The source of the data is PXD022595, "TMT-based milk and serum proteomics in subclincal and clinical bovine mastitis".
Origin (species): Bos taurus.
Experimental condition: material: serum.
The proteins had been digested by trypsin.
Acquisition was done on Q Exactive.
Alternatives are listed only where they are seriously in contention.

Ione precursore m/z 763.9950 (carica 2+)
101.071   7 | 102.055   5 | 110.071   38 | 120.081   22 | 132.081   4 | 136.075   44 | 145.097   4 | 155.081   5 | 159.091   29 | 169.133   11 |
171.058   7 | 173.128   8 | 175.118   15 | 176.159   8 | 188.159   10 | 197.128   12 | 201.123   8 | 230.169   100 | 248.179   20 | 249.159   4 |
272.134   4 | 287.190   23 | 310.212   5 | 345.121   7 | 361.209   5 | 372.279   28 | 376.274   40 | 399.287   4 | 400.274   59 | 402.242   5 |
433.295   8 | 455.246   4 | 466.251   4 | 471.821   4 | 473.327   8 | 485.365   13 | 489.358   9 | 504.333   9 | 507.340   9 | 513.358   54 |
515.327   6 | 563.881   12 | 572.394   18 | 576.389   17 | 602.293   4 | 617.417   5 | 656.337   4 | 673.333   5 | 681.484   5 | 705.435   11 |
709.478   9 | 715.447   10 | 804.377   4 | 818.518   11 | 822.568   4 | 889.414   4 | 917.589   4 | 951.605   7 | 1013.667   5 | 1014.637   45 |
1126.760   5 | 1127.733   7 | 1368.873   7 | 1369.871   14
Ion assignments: {"376.274": "y1 +K(tmt)", "489.358": "y2 +L", "576.389": "y3 +S", "705.435": "y4 +E", "818.518": "y5 +L", "917.589": "y6 +V", "1014.637": "y7 +P", "1127.733": "y8 +L", "287.190": "b1 +(tmt)-G", "400.274": "b2 +L", "513.358": "b3 +L", "709.478": "b5 +PV", "822.568": "b6 +L", "951.605": "b7 +E", "372.279": "a2", "485.365": "a3", "681.484": "a5", "310.212": "internal-LPV", "102.055": "Imm-E", "230.169": "intact tag"}
Suggested sequence: (tmt)-GLLPVLESLK(tmt) (confidence 0.99)
PTMs: a TMT 6/10/11-plex tag on the N-terminus and a TMT 6/10/11-plex tag on K10
Elemental formula: C66[13C]8H129N13[15N]2O18
Theoretical neutral mass: 1525.9849 Da
From protein: Apolipoprotein A-I (APOA1, P15497)
Protein positions: 239-248
Taxon: Bos taurus
Precursor neutral mass: 1525.975 Da